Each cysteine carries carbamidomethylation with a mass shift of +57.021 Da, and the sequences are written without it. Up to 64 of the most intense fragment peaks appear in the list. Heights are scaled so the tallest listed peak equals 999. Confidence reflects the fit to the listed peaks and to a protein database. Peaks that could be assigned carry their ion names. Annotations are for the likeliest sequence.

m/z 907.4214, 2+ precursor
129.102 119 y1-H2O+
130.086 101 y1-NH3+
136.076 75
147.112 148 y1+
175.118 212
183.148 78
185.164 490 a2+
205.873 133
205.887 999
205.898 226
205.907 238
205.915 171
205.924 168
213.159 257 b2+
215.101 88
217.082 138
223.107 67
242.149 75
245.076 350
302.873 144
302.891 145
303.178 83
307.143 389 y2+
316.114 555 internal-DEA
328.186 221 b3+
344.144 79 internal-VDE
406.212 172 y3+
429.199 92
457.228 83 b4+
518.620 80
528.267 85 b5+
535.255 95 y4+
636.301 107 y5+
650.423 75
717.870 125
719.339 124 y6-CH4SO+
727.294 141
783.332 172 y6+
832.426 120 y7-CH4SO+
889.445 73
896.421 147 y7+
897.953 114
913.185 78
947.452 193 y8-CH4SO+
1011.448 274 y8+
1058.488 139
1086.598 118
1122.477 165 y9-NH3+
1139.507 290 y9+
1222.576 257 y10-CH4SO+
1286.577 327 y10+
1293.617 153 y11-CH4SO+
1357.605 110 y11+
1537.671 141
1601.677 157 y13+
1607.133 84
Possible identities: {"LVDEAFQDLM(ox)TEVCK": "99%"}
Modifications: oxidation on M10; Bonds covered: 13 of 14; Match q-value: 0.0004; Observed mass: 1812.828 Da; Residues whose order the peaks leave open: L1-V2

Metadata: The sample was sourced from Mus musculus. Protein cleavage by trypsin. Acquisition details: instrument Q Exactive, fragmentation HCD.